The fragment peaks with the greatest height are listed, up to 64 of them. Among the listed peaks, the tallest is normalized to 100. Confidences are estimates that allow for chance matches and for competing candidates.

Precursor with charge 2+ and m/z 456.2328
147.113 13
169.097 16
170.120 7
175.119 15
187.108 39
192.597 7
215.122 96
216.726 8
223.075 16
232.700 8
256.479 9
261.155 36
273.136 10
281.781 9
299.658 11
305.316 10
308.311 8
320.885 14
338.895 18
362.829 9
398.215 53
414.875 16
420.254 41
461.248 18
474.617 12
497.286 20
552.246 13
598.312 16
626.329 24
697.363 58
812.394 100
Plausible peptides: {"VDAEVHNK": "high, 99%"}
Mods: none
Elemental formula: C38H62N12O14
Calculated monoisotopic mass: 910.4508 Da
Mass error: +0.2 ppm
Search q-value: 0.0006
Order not fixed by the main ion series: none
Fragment annotation:
147.113 y1
187.108 a2
261.155 y2
398.215 y3
497.286 y4
626.329 y5
697.363 y6
812.394 y7

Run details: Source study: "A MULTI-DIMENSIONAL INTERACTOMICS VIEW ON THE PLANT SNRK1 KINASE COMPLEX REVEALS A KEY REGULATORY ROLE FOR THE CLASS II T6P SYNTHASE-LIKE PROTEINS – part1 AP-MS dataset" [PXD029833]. Biological source: Arabidopsis thaliana. Protease: trypsin.